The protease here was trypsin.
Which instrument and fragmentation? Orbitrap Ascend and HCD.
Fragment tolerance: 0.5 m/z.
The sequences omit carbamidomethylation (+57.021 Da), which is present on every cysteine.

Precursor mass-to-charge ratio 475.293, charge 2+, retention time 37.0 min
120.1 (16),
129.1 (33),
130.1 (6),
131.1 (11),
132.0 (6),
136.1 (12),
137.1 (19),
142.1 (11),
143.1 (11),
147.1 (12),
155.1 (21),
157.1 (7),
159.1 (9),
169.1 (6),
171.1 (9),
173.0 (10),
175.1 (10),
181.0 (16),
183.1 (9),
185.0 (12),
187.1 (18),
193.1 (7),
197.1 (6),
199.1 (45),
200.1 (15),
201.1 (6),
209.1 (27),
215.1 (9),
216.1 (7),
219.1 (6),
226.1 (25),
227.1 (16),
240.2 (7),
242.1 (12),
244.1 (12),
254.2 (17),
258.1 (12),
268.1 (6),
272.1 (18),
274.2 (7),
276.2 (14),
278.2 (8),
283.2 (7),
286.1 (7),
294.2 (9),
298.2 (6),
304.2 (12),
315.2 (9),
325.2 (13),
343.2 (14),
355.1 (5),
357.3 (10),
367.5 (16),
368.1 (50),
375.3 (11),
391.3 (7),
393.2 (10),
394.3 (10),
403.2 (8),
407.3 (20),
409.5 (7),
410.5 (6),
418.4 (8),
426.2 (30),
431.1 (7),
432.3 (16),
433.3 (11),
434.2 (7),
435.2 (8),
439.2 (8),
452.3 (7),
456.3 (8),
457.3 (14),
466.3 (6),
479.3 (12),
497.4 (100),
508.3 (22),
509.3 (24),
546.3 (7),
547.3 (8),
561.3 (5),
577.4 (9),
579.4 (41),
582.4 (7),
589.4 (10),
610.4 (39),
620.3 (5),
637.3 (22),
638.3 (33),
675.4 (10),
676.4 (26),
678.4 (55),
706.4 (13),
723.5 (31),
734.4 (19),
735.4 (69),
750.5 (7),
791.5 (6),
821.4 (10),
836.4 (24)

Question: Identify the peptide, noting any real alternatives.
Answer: EPLIATAVK(+8.01) (0.99)

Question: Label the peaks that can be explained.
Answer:
155.1: y1 +K(+8.01)
254.2: y2 +V
325.2: y3 +A
426.2: y4 +T
497.4: y5 +A
610.4: y6 +I
723.5: y7 +L
227.1: b2 +EP
137.1: y1-H2O
479.3: y5-H2O
706.4: y7-NH3
209.1: b2-H2O
435.2: b4-H2O
678.4: b7-H2O
199.1: a2
466.3: prec-H2O^2+

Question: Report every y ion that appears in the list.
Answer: y1, y2, y3, y4, y5, y6 and y7.

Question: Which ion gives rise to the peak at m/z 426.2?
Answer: m/z 426.2, ion y4, the last 4 residues (TAVK), charge 1+.